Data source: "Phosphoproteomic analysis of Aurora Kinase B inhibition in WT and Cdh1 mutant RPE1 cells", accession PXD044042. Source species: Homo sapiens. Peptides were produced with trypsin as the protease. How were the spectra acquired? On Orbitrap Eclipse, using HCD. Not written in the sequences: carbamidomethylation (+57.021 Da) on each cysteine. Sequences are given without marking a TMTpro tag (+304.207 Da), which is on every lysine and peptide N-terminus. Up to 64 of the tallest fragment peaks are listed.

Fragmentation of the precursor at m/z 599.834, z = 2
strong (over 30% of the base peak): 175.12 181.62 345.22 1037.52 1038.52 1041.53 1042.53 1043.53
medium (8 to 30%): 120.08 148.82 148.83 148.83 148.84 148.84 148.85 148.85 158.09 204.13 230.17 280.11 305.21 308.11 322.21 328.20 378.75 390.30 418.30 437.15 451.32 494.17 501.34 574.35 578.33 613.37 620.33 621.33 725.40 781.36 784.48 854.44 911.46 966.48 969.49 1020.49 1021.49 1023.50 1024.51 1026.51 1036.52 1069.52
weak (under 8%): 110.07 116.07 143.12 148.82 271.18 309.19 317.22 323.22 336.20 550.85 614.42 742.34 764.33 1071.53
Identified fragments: y3 (345.22) | y1 (175.12) | b5 (911.46) | b1 (418.30) | b2 (578.33) | intact tag (305.21) | y1-17 (158.09) | b4 (854.44) | immonium F (120.08) | y6 (781.36) | b3 (725.40) | y5 (621.33) | y3-17 (328.20) | CFEG internal (494.17) | a1 (390.30) | CFE internal (437.15) | y6-17 (764.33) | y2-17 (271.18)
Leading candidate: LCFEGLR (confident, 99%)
Theoretical neutral mass: 1197.6501 Da
Share of listed intensity explained: 31%
From protein: Plectin (PLEC, Q15149)
Position in protein: 3109-3115
Measured neutral mass: 1197.653 Da
Stretches of unproven order: none